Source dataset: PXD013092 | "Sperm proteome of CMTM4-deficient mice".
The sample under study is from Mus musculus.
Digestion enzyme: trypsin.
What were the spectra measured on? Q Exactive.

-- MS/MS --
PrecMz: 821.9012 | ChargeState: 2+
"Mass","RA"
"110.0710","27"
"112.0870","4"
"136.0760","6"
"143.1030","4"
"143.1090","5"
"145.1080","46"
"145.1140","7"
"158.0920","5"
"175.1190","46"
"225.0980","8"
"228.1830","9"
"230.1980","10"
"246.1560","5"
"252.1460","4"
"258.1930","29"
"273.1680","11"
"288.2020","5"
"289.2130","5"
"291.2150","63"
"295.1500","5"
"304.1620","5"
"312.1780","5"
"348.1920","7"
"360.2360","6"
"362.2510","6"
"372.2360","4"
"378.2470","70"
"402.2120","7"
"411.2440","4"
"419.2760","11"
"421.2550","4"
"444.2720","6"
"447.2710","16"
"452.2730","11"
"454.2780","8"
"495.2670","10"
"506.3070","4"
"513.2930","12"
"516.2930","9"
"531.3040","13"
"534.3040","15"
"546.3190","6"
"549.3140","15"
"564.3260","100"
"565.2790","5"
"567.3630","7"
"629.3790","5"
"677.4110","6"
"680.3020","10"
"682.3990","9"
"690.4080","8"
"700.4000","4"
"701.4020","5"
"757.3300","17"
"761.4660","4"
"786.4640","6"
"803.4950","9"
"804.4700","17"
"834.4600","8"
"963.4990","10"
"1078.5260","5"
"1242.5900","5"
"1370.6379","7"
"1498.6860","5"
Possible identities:
  [iTRAQ4plex]-QEYDESGPS[Dehydrated]IVHR [favoured, 80%]
  [iTRAQ4plex]-QEYDES[Dehydrated]GPSIVHR [outside chance, 5%]
These differ only in where the modification sits.
Neutral mass: 1641.788 Da
Peak annotations (best match):
ion	m/z
y(1)	175.1190
intact tag	145.1080
imm. H	110.0710
b(1)	273.1680
y(9)	963.4990
b(4)	680.3020
internal-PS[Dehydrated]IVH	516.2930
y(8)	834.4600
y(6)	690.4080
b(2)	402.2120
y(12)	1370.6379
imm. Y	136.0760
y(1)-NH3	158.0920
b(3)	565.2790
y(2)	312.1780
y(10)	1078.5260
y(2)-NH3	295.1500
imm. R-NH3	112.0870
y(3)	411.2440